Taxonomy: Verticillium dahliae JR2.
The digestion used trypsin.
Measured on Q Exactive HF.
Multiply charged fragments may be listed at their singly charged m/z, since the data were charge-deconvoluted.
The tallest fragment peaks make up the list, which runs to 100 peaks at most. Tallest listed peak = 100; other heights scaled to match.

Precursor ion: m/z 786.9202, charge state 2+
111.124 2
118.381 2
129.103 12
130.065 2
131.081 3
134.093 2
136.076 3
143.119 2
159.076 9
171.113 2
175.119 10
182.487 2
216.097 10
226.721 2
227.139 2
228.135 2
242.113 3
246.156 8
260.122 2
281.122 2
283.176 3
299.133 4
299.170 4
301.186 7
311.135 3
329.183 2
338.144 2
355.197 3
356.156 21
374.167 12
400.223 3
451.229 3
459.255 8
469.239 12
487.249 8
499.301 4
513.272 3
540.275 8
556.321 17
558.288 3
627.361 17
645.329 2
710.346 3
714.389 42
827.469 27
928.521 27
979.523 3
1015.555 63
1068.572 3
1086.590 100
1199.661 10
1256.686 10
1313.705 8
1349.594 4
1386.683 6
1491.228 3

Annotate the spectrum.
y1 +R at 175.119 | y2 +A at 246.156 | y5 +PGV at 499.301 | y6 +G at 556.321 | y7 +A at 627.361 | y8 +S at 714.389 | y9 +L at 827.469 | y10 +T at 928.521 | y11 +S at 1015.555 | y12 +A at 1086.590 | y13 +I at 1199.661 | y14 +G at 1256.686 | y15 +G at 1313.705 | b2 +SA at 159.076 | b3 +T at 260.122 | b5 +GG at 374.167 | b6 +I at 487.249 | b7 +A at 558.288 | b8 +S at 645.329 | y12-H2O at 1068.572 | b3-H2O at 242.113 | b4-H2O at 299.133 | b5-H2O at 356.156 | b6-H2O at 469.239 | b7-H2O at 540.275 | a2 at 131.081 | a6 at 459.255 | int. GI-CO at 143.119 | int. GI at 171.113 | int. TGG at 216.097 | int. GGI at 228.135 | int. GGIA at 299.170 | int. TGGI at 329.183

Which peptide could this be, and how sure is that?
1. SATGGIASTLSAGPGVAR [0.99]

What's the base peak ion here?
That peak, m/z 1086.590, is y12: the last 12 residues (ASTLSAGPGVAR), charge 1+.

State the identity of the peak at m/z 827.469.
m/z 827.469 is y9: the last 9 residues (LSAGPGVAR), charge 1+.

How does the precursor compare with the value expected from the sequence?
The computed m/z is 786.9206; the error is therefore -0.6 ppm.